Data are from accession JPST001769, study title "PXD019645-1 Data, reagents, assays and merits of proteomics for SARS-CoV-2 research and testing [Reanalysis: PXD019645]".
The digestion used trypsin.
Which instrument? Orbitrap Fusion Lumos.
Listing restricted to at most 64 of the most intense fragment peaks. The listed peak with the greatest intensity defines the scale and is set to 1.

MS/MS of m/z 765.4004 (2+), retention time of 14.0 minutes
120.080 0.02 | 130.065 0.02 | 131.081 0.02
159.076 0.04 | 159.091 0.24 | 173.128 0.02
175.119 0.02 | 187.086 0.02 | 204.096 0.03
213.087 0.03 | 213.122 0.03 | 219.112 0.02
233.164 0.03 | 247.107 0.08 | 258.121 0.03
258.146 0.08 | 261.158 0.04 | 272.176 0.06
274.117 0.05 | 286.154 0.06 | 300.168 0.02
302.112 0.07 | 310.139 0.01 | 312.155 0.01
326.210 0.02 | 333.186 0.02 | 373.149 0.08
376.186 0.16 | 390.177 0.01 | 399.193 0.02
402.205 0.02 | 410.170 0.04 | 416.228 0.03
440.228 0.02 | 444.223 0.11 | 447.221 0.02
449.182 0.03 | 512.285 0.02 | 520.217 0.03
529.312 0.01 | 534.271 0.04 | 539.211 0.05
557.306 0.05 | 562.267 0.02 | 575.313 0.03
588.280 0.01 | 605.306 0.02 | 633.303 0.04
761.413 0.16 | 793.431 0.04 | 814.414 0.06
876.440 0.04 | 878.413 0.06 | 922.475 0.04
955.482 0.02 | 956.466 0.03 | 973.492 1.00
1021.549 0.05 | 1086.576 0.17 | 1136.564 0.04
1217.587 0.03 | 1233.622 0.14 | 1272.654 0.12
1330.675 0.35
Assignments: [(131.08, "a2+"), (159.08, "b2+"), (159.09, "immonium W"), (175.12, "y1+"), (213.09, "int(PD)"), (258.15, "b3+"), (272.18, "int(WL-CO)"), (286.15, "int(VW)"), (300.17, "int(WL)"), (333.19, "y3+"), (416.23, "a4+"), (444.22, "b4+"), (529.31, "a5+"), (557.31, "b5+"), (575.31, "y5+"), (761.41, "y7+"), (876.44, "y8+"), (955.48, "b9+"), (956.47, "y9-NH3+"), (973.49, "y9+"), (1086.58, "y10+"), (1272.65, "y11+")]
Candidate: SAVWLPDSVLEASR
How sure: almost certain
Mods: none | Formula: C68H108N18O22 | Theoretical neutral mass: 1528.7886 Da | Precursor error: -1.5 ppm | Neutral mass: 1528.786 Da | Residues whose order the peaks leave open: S1-A2, S8-V9, L10-E11, A12-S13